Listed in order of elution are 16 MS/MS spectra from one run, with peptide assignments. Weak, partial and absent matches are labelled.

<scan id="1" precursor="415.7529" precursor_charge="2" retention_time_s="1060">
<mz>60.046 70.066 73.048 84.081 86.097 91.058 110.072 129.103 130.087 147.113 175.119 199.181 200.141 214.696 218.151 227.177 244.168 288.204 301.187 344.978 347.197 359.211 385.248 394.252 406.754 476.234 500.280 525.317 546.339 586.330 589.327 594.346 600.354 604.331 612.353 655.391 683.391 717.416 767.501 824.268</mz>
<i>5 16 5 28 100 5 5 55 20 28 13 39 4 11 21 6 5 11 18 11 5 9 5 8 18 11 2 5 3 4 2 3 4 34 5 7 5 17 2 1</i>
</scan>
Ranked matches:
  ILKEEAK (near certain, 99%)
Monoisotopic mass: 829.4909 Da
Protein match: Ataxin-2-like protein (Atxn2l, Q7TQH0)
Residues: 574-580
Explained peaks:
* 84.081 = immonium K-NH3
* 86.097 = immonium L/I
* 129.103 = y1-H2O+
* 130.087 = y1-NH3+
* 147.113 = y1+
* 199.181 = a2+
* 200.141 = y2-H2O+
* 218.151 = y2+
* 227.177 = b2+
* 347.197 = y3+
* 359.211 = y6++
* 476.234 = y4+
* 604.331 = y5+
* 717.416 = y6+

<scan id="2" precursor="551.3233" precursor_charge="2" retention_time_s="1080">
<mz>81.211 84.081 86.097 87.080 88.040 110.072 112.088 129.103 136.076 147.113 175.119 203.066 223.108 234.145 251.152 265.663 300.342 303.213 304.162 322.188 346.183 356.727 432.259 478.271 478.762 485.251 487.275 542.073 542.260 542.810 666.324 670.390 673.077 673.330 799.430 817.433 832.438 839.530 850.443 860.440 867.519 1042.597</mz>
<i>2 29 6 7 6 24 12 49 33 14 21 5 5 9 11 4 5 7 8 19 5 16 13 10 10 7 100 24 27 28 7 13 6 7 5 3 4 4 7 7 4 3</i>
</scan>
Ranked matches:
  RLATVEERK (very likely, 95%)
Monoisotopic mass: 1100.6302 Da
Protein match: SWI/SNF-related matrix-associated actin-dependent regulator of chromatin subfamily B member 1 (Smarcb1, Q9Z0H3)
Residues: 53-61
Explained peaks:
* 84.081 = immonium K-NH3
* 86.097 = immonium L/I
* 112.088 = immonium R-NH3
* 129.103 = y1-H2O+
* 147.113 = y1+
* 303.213 = y2+
* 432.259 = y3+
* 478.271 = b8++
* 542.810 = p-NH3++
* 670.390 = b6+
* 799.430 = b7+
* 832.438 = y7+

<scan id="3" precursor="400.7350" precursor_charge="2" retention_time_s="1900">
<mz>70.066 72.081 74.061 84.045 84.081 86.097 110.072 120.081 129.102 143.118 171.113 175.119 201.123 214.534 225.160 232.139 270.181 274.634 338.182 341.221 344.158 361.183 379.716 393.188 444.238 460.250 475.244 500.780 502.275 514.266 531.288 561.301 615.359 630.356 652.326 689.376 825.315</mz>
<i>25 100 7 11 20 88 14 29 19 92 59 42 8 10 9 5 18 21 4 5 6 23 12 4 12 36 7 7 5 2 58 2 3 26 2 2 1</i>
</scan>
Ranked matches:
  GLVAVGER (near certain, 99%)
Monoisotopic mass: 799.4552 Da
Protein match: Protein SON (Son, Q9QX47)
Residues: 2363-2370
Explained peaks:
* 72.081 = immonium V
* 84.045 = immonium E-H2O
* 86.097 = immonium L/I
* 143.118 = a2+
* 171.113 = b2+
* 175.119 = y1+
* 270.181 = b3+
* 341.221 = b4+
* 344.158 = y3-NH3+
* 361.183 = y3+
* 460.250 = y4+
* 514.266 = y5-NH3+
* 531.288 = y5+
* 630.356 = y6+

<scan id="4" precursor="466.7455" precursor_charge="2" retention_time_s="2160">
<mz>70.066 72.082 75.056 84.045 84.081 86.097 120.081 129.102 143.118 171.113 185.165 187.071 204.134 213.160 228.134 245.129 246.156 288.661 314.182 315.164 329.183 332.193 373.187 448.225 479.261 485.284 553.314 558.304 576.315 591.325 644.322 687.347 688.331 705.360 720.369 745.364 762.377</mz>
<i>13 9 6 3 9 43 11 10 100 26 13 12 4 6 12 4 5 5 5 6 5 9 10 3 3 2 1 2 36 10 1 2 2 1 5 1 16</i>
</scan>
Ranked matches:
  GIGEPFQGK (near certain, 99%)
Monoisotopic mass: 931.4763 Da
Protein match: Targeting protein for Xklp2 (Tpx2, A2APB8)
Residues: 50-58
Explained peaks:
* 70.066 = immonium P
* 84.045 = immonium E-H2O
* 84.081 = immonium K-NH3
* 86.097 = immonium L/I
* 120.081 = immonium F
* 129.102 = y1-H2O+
* 143.118 = a2+
* 171.113 = b2+
* 187.071 = internal GE
* 204.134 = y2+
* 228.134 = b3+
* 245.129 = internal PF
* 288.661 = y5++
* 314.182 = y3-H2O+
* 315.164 = y3-NH3+
* 332.193 = y3+
* 373.187 = internal PFQ
* 479.261 = y4+
* 576.315 = y5+
* 687.347 = y6-H2O+
* 688.331 = y6-NH3+
* 705.360 = y6+
* 762.377 = y7+

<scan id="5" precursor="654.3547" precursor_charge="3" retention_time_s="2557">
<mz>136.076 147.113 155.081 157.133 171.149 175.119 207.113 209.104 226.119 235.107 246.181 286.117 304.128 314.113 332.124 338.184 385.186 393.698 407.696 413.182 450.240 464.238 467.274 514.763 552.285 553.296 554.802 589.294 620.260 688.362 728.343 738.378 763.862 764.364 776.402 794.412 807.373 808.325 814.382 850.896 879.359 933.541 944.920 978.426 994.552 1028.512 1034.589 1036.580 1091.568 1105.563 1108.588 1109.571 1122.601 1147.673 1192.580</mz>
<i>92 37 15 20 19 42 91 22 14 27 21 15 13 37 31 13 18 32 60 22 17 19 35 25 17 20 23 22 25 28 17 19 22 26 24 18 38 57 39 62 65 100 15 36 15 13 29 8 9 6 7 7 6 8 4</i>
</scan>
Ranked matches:
  AYNKEAHLTPYSLQVVK (very likely, 90%)
Monoisotopic mass: 1960.0418 Da
Protein match: Replication factor C subunit 1 (Rfc1, P35601)
Residues: 1049-1065
Explained peaks:
* 136.076 = immonium Y
* 147.113 = y1+
* 207.113 = a2+
* 209.104 = internal AH
* 235.107 = b2+
* 246.181 = y2+
* 332.124 = b3-NH3+
* 407.696 = b7++
* 464.238 = b8++
* 467.274 = y8++
* 514.763 = b9++
* 589.294 = internal PYSLQ
* 688.362 = internal PYSLQV
* 814.382 = b7+
* 933.541 = y8+
* 1028.512 = b9+
* 1034.589 = y9+
* 1147.673 = y10+

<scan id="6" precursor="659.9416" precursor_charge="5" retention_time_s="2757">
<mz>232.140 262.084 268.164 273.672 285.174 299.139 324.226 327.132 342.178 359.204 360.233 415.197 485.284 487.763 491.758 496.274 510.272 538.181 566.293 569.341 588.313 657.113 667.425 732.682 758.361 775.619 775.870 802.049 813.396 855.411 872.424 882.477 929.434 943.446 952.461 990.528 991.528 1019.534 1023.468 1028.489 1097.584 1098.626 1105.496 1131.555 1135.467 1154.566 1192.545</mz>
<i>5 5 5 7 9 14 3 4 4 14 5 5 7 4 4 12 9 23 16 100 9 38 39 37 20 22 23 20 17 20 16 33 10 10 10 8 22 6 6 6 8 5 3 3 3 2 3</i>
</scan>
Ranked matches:
  QRQAILGDHPSSFRHDGYGSHGPLLPLPSR (toss-up, 60%)
Explained peaks:
* 268.164 = internal GPL
* 285.174 = y5++
* 324.226 = internal PLL
* 342.178 = y3-NH3+
* 359.204 = y3+
* 510.272 = b9++
* 569.341 = y5+
* 802.049 = b22+++
* 882.477 = b8+
* 943.446 = b17-NH3++
* 1019.534 = b9+

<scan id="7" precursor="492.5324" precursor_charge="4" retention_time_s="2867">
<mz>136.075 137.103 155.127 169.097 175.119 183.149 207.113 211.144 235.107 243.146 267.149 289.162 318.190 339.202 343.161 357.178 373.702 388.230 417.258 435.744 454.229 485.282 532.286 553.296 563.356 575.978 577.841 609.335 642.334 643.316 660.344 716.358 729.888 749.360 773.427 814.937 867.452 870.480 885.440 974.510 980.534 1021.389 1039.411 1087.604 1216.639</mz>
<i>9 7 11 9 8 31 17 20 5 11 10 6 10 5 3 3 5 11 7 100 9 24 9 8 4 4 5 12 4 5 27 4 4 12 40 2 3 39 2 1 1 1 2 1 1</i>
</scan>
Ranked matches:
  KIPAVGGKELDLHGLYTR (very likely, 90%)
Monoisotopic mass: 1966.1000 Da
Protein match: AT-rich interactive domain-containing protein 2 (Arid2, E9Q7E2)
Residues: 36-53
Explained peaks:
* 136.075 = immonium Y
* 175.119 = y1+
* 373.702 = y6++
* 575.978 = y16+++
* 609.335 = y5+
* 729.888 = y13++
* 814.937 = y15++
* 974.510 = y8+
* 1087.604 = y9+
* 1216.639 = y10+

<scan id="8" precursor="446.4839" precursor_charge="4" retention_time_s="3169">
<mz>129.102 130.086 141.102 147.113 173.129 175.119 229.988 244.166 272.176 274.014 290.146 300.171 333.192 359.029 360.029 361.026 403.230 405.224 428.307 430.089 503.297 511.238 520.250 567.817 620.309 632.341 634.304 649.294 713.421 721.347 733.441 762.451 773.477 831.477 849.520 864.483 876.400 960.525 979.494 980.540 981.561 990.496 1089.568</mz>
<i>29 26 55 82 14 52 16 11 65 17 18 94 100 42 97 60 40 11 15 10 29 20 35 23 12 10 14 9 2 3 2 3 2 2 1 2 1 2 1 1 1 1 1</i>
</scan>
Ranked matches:
  RFTDEESRVFLLDR (near certain, 99%)
Monoisotopic mass: 1781.9060 Da
Protein match: Bcl-2-associated transcription factor 1 (Bclaf1, Q8K019)
Residues: 337-350
Explained peaks:
* 175.119 = y1+
* 290.146 = y2+
* 403.230 = y3+
* 405.224 = b3+
* 503.297 = y8++
* 511.238 = b8++
* 520.250 = b4+
* 567.817 = y9++
* 632.341 = y10++
* 634.304 = b10++
* 649.294 = b5+
* 762.451 = y6+

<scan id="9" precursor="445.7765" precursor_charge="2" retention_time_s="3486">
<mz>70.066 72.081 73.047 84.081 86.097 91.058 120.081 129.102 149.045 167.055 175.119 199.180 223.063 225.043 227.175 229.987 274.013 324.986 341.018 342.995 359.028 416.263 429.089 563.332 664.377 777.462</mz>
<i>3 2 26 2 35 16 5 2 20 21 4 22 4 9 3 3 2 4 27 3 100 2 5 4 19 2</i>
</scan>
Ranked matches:
  LITFQLR (near certain, 99%)
Monoisotopic mass: 889.5385 Da
Explained peaks:
* 86.097 = immonium L/I
* 120.081 = immonium F
* 175.119 = y1+
* 199.180 = a2+
* 227.175 = b2+
* 416.263 = y3+
* 563.332 = y4+
* 664.377 = y5+
* 777.462 = y6+

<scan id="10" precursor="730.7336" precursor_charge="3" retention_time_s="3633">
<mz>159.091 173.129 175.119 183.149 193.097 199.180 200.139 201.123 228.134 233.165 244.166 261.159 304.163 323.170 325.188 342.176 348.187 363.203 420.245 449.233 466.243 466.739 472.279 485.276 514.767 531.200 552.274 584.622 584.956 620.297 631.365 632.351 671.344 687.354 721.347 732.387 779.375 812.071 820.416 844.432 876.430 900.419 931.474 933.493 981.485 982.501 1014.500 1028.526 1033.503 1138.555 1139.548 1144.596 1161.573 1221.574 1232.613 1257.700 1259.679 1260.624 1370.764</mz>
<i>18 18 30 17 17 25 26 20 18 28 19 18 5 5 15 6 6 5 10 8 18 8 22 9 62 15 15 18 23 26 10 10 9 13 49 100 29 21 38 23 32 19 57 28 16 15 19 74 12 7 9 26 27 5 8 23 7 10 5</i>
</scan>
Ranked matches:
  LIQAVRDNSFLIVTGNTGSGK (very likely, 90%)
Monoisotopic mass: 2189.1804 Da
Protein match: Probable ATP-dependent RNA helicase DHX40 (Dhx40, Q6PE54)
Residues: 62-82
Explained peaks:
* 199.180 = a2+
* 348.187 = y4+
* 449.233 = y5+
* 620.297 = y7+
* 721.347 = y8+
* 820.416 = y9+
* 933.493 = y10+
* 982.501 = y19++
* 1144.596 = b10+
* 1257.700 = b11+
* 1370.764 = b12+

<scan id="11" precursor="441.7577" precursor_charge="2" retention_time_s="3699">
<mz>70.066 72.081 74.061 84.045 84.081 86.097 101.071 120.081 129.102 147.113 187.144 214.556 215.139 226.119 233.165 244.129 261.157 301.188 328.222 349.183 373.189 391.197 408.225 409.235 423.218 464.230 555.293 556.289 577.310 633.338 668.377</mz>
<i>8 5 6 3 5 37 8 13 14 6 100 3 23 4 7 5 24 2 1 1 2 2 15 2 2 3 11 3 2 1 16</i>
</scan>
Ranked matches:
  TLLFFNK (near certain, 99%)
Monoisotopic mass: 881.5011 Da
Explained peaks:
* 74.061 = a1+
* 84.081 = immonium K-NH3
* 86.097 = immonium L/I
* 120.081 = immonium F
* 129.102 = y1-H2O+
* 147.113 = y1+
* 187.144 = a2+
* 215.139 = b2+
* 244.129 = y2-NH3+
* 261.157 = y2+
* 328.222 = b3+
* 391.197 = y3-NH3+
* 408.225 = y3+
* 555.293 = y4+
* 668.377 = y5+

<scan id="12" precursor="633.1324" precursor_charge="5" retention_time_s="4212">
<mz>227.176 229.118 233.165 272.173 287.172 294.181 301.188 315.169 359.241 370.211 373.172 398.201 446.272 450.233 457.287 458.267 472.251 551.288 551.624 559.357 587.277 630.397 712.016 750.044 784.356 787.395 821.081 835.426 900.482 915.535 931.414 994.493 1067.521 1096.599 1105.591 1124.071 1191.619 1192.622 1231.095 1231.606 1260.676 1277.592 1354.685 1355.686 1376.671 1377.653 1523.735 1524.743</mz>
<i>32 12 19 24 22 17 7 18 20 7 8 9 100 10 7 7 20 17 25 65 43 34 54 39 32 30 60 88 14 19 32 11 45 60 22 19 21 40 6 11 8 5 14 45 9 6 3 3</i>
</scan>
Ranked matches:
  IFGANKNKPEDYQGGRTGEAIVDAALSALR (very likely, 90%)
Monoisotopic mass: 3160.6265 Da
Protein match: Protein disulfide-isomerase A6 (Pdia6, Q922R8)
Residues: 103-132
Explained peaks:
* 233.165 = a2+
* 359.241 = y3+
* 446.272 = y4+
* 458.267 = y9++
* 559.357 = y5+
* 630.397 = y6+
* 712.016 = b20+++
* 821.081 = b23+++
* 915.535 = y9+
* 1067.521 = b20++
* 1124.071 = b21++
* 1231.095 = b23++
* 1231.606 = b23++ isotope
Probable co-eluting peptide: VASDIWKPVLSIDAEPR/3 at m/z 632.68, with y2+ 272.173, b4+ 373.172, y4+ 472.251, y5+ 587.277, y7+ 787.395, y8+ 900.482, y10+ 1096.599

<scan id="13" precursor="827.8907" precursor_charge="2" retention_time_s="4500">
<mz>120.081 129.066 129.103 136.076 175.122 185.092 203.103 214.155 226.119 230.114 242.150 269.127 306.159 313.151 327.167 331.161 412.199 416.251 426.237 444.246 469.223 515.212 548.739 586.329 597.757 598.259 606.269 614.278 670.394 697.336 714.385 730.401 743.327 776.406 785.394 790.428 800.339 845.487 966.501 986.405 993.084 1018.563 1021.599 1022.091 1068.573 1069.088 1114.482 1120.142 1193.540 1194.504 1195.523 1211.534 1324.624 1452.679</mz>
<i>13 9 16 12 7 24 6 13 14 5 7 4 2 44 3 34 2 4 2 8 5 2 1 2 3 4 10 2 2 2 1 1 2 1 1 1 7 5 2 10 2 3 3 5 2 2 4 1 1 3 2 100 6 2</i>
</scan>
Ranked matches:
  TTQIPQWCVEYMR (near certain, 99%)
Monoisotopic mass: 1653.7643 Da
Protein match: ATP-dependent RNA helicase DHX15 (Dhx15, O35286)
Residues: 167-179
Explained peaks:
* 136.076 = immonium Y
* 175.122 = y1+
* 185.092 = b2-H2O+
* 203.103 = b2+
* 214.155 = internal QI-CO
* 226.119 = internal PQ
* 230.114 = internal TQ
* 242.150 = internal QI
* 306.159 = y2+
* 313.151 = b3-H2O+
* 331.161 = b3+
* 412.199 = internal PQW
* 416.251 = a4+
* 426.237 = b4-H2O+
* 444.246 = b4+
* 469.223 = y3+
* 548.739 = y8-H2O++
* 597.757 = y9-NH3++
* 598.259 = y4+
* 606.269 = y9++
* 614.278 = internal PQWCV
* 697.336 = y5+
* 800.339 = y6+
* 1114.482 = y8+
* 1194.504 = y9-NH3+
* 1211.534 = y9+
* 1324.624 = y10+
* 1452.679 = y11+

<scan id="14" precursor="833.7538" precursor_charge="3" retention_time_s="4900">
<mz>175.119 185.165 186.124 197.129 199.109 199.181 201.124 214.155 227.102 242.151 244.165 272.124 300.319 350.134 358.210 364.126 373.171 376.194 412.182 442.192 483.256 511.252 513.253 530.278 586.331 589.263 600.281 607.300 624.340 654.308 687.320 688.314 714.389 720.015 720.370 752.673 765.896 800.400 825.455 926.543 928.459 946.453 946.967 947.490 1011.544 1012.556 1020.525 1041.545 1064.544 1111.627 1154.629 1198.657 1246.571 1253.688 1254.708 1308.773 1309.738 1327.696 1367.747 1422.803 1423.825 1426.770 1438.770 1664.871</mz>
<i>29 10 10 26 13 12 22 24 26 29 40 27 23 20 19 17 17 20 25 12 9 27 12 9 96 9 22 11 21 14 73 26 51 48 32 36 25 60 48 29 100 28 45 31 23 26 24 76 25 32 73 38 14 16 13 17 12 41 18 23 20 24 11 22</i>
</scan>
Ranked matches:
  VGDTSFDLPEANVLIQISSHGGSR (near certain, 99%)
Monoisotopic mass: 2498.2401 Da
Protein match: General transcription and DNA repair factor IIH helicase/translocase subunit XPB (Ercc3, P49135)
Residues: 611-634
Explained peaks:
* 175.119 = y1+
* 272.124 = b3+
* 350.134 = internal SFD
* 373.171 = b4+
* 376.194 = y4+
* 412.182 = internal PEAN
* 442.192 = b5-H2O+
* 511.252 = internal PEANV
* 513.253 = y5+
* 589.263 = b6-H2O+
* 600.281 = y6+
* 687.320 = y7+
* 800.400 = y8+
* 928.459 = y9+
* 1020.525 = y19++
* 1041.545 = y10+
* 1154.629 = y11+
* 1246.571 = b12+
* 1253.688 = y12+
* 1367.747 = y13+
* 1438.770 = y14+
* 1664.871 = y16+

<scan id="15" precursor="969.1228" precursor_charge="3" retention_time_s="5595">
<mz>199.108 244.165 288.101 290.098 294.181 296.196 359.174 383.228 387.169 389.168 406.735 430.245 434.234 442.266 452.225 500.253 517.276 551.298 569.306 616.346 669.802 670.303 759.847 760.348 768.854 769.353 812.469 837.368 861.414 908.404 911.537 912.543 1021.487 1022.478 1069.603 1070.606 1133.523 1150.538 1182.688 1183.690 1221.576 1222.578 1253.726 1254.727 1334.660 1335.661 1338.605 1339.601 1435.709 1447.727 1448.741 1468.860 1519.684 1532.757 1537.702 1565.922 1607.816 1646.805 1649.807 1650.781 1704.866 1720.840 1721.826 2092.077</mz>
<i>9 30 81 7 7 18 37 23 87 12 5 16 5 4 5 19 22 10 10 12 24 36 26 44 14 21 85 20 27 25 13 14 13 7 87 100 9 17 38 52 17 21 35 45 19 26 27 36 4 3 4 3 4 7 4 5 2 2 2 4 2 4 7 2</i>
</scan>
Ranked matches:
  GHESEVFICAWNPVSDLLASGSGDSTAR (very likely, 90%)
Monoisotopic mass: 2904.3348 Da
Explained peaks:
* 434.234 = y4+
* 837.368 = y9+
* 861.414 = y25+++
* 908.404 = y10+
* 1021.487 = y11+
* 1150.538 = b22++
* 1435.709 = y15+
* 1532.757 = y16+
* 1646.805 = y17+

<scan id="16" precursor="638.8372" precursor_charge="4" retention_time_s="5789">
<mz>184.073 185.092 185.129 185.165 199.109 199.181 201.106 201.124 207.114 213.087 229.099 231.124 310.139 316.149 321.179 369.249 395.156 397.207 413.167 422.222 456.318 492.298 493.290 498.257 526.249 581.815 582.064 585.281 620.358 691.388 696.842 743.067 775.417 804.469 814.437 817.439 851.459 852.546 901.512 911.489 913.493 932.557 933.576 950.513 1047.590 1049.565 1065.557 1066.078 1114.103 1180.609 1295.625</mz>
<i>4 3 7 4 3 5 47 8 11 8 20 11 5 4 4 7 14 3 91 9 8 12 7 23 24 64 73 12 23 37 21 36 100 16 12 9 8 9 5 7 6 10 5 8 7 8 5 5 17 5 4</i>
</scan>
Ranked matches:
  PMPPDDQELRNVIDKLAQFVAR (very likely, 90%)
Monoisotopic mass: 2551.3217 Da
Protein match: Calcium homeostasis endoplasmic reticulum protein (Cherp, Q8CGZ0)
Residues: 4-25
Explained peaks:
* 185.092 = internal PD-CO
* 185.129 = internal LA
* 201.106 = a2+
* 213.087 = internal PD
* 229.099 = b2+
* 310.139 = internal PPD
* 492.298 = y4+
* 581.815 = y20++++
* 582.064 = y20++++ isotope
* 620.358 = y5+
* 691.388 = y6+
* 696.842 = b12++
* 743.067 = y19+++
* 775.417 = y20+++
* 804.469 = y7+
* 932.557 = y8+
* 1047.590 = y9+
* 1065.557 = y18++
* 1114.103 = y19++
* 1180.609 = b21-H2O++

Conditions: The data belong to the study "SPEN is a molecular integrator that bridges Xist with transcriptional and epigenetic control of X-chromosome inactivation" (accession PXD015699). The analysed material came from Mus musculus. Nuclear extracts from 50 million cells, sonication and Benzonase digestion, overnight GFP-trap magnetic agarose immunoprecipitation, five washes. Sample conditions: material: nuclear extract; extract: GFP-trap immunoprecipitate. The enzyme used for digestion was trypsin. Spectra from Q Exactive HF-X, fragmentation method HCD.